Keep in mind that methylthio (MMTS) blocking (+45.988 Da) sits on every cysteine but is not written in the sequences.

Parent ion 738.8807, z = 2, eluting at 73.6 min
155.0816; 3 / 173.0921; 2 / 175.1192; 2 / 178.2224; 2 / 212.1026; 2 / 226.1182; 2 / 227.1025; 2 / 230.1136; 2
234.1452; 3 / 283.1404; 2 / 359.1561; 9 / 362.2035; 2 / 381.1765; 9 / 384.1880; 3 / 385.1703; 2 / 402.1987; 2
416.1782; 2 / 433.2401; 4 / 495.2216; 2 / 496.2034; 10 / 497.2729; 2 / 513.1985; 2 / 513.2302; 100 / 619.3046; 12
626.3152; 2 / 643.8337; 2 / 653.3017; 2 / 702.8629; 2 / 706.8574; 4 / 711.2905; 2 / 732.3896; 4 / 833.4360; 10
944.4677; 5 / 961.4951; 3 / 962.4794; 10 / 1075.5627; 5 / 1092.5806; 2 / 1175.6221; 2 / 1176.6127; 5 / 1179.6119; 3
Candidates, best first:
  ATQTLQ(+0.98)TLGEAQSK [99%]
Modified residues: deamidation on Q6 | Chemical formula: C61H105N17O25 | Calculated monoisotopic mass: 1475.7468 Da | Error: +0.1 ppm | Intensity explained: 34% | Bonds covered: 10 of 13 | From protein: Myb-binding protein 1A (Mybbp1a, Q7TPV4) | Taxon: Mus musculus | Neutral mass: 1475.747 Da
Assignments: y6+ (619.3046), y9+ (962.4794), y8+ (833.4360), y10+ (1075.5627), y11+ (1176.6127), y9-H2O+ (944.4677), y7+ (732.3896), y4+ (433.2401), b2-H2O+ (155.0816), b4-H2O+ (384.1880), y2+ (234.1452), b4+ (402.1987), internal EAQS (416.1782), b3-H2O+ (283.1404), b6-H2O+ (626.3152), y3+ (362.2035), b2+ (173.0921), y12-H2O++ (643.8337), b5-H2O+ (497.2729), b4-NH3+ (385.1703)

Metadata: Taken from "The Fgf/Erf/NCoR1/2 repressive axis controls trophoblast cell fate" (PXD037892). Taxonomy: Mus musculus. Recorded for this sample: strain: TSGFP trophoblast stem cell line; material: trophoblast stem cells; genotype: Tbl1x-3xFlag overexpression; treatment: PD0325901; dose: 3 µM; extract: anti-FLAG co-immunoprecipitation of nuclear extract, on-bead digest; method: Orbitrap Fusion Lumos. Digestion protease: trypsin. Ion dissociation was performed by HCD.